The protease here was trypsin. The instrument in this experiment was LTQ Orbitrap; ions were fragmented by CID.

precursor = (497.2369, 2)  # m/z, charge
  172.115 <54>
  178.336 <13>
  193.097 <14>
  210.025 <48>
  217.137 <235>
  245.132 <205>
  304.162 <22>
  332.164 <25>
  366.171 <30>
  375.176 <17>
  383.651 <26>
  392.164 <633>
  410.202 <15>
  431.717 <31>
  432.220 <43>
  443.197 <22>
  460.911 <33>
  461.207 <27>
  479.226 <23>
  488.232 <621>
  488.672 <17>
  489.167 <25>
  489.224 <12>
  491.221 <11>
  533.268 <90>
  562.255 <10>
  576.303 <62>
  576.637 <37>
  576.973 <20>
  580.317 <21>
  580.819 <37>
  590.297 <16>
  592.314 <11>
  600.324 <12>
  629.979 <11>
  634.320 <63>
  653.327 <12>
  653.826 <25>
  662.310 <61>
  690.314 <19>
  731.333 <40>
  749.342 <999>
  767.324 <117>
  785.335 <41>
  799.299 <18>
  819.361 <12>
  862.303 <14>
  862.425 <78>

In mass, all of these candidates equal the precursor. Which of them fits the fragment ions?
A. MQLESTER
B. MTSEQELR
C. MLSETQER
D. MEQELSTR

Option C, MLSETQER. Counting the matched b and y ions gives 5 for A, 3 for B, 14 for C and 3 for D.

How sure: 99%
Assigned peaks:
a(2): 217.137
b(2): 245.132
y(2): 304.162
b(3): 332.164
y(6)-H2O^2: 366.171
y(6)^2: 375.176
y(7)^2: 431.717
y(3): 432.220
b(4)-H2O: 443.197
b(4): 461.207
p-H2O^2: 488.232
y(4): 533.268
b(5): 562.255
y(5): 662.310
b(6): 690.314
y(6)-H2O: 731.333
y(6): 749.342
b(7): 819.361
y(7): 862.425